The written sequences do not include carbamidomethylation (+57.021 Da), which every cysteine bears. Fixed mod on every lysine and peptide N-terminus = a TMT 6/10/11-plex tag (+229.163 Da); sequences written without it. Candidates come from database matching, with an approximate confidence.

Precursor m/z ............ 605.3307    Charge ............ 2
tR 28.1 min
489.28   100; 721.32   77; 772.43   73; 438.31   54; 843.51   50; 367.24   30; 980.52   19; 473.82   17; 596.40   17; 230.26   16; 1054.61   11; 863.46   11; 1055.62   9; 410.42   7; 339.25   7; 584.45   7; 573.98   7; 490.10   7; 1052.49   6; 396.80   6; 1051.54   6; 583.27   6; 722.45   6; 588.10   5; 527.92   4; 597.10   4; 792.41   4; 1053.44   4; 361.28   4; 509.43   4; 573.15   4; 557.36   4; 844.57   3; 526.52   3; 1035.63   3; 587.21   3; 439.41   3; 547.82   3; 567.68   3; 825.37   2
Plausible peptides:
- HAPADAATAR, very strong
PTMs: only the fixed ones; Elemental formula: C48[13C]4H85N16[15N]O16; Monoisotopic mass: 1208.6465 Da; Mass error: +0.3 ppm; Share of listed intensity explained: 78%; Cleavages seen: 6 of 9; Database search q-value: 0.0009; Protein match: WD40 repeat protein (PAPYR_4165, A0ABQ8UMS2); Protein positions: 746-755
Fragment assignments: 339.25 = a1; 367.24 = b1; 410.42 = a2; 438.31 = b2; 439.41 = b2+i; 473.82 = b8-H2O²⁺; 489.28 = y5; 490.10 = y5+i; 587.21 = y6-NH3; 596.40 = precursor-H2O²⁺; 721.32 = b5; 722.45 = b5+i; 772.43 = y8; 792.41 = b6; 825.37 = y9-H2O; 843.51 = y9; 844.57 = y9+i; 863.46 = b7; 1035.63 = b9

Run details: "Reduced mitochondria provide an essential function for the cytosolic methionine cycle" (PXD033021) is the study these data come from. The specimen is from Paratrimastix pyriformis. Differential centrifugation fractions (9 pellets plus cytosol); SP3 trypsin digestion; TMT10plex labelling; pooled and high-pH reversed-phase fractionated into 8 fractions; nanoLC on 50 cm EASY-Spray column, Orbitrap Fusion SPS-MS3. Sample conditions: material: cells; tmt channels: differential centrifugation subcellular fractions (LOPIT). Proteins were digested with trypsin. The instrument in this experiment was Orbitrap Fusion; ions were fragmented by CID. Fragments were measured at unit resolution, so match them within 0.5 m/z.